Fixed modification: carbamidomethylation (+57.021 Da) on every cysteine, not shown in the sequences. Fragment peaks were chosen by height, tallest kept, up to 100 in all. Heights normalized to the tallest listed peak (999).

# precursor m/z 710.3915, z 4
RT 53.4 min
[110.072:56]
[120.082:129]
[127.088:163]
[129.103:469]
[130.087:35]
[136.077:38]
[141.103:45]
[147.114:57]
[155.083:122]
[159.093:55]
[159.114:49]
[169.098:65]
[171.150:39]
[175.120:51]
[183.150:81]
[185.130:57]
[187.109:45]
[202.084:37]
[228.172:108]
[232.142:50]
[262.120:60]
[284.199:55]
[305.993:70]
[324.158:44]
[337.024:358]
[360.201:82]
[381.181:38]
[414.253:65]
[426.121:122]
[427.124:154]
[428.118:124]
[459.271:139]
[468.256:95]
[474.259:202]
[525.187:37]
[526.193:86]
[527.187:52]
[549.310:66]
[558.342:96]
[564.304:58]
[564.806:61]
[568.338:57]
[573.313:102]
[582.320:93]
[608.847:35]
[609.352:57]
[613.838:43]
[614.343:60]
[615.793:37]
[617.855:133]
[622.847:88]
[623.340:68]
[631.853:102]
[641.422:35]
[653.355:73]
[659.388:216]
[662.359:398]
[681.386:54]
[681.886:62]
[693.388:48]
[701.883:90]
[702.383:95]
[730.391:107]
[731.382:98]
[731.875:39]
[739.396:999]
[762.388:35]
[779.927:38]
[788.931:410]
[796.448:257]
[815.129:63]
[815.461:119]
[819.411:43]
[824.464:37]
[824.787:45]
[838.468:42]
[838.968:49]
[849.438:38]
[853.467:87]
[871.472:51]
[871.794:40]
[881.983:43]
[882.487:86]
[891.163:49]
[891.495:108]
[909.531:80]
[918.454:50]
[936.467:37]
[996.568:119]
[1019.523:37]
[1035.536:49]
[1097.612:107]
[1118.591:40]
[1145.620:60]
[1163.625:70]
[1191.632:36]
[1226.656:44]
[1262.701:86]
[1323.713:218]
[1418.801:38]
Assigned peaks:
mz,ion
175.120,y1 +R
232.142,y2 +G
360.201,y3 +Q
459.271,y4 +V
558.342,y5 +V
659.388,y6 +T
796.448,y7 +H
909.531,y8 +L
996.568,y9 +S
1097.612,y10 +T
549.310,y10(2+)
1226.656,y11 +E
613.838,y11(2+)
1323.713,y12 +P
662.359,y12(2+)
474.259,y13(3+) +P
739.396,y14(2+) +G
788.931,y15(2+) +V
838.468,y16(2+) +V
881.983,y17(2+) +S
228.172,b2 +VK
414.253,b3 +W
641.422,b5 +KV
1163.625,b10
582.320,b10(2+)
1262.701,b11 +V
631.853,b11(2+)
681.386,b12(2+) +V
1418.801,b13 +G
871.472,b16(2+) +PPE
653.355,y12-H2O(2+)
701.883,y13-H2O(2+)
730.391,y14-H2O(2+)
779.927,y15-H2O(2+)
1145.620,b10-H2O
573.313,b10-H2O(2+)
622.847,b11-H2O(2+)
623.340,b11-NH3(2+)
127.088,int GP-CO
155.083,int GP
159.114,int SV-CO
169.098,int SV-H2O
187.109,int SV
202.084,int NS
262.120,int FN
324.158,int PPE
381.181,int GPPE
110.072,immonium H
120.082,immonium F
159.093,immonium W
614.343,y11(2+) 13C
681.886,b12(2+) 13C
702.383,y13-H2O(2+) 13C
838.968,y16(2+) 13C
882.487,y17(2+) 13C
Leading candidate: VKWKVFNSSSVVGPPETSLHTVVQGR
P(correct): 99%
Mods: none; Calculated monoisotopic mass: 2837.5188 Da; Bonds covered: 20 of 25; Protein's organism: Homo sapiens; Neutral mass: 2837.537 Da; Stretches of unproven order: V1-K2, K4-V5, F6-S9

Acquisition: organism=Homo sapiens. The sample was digested using trypsin. Fragmentation was carried out by HCD.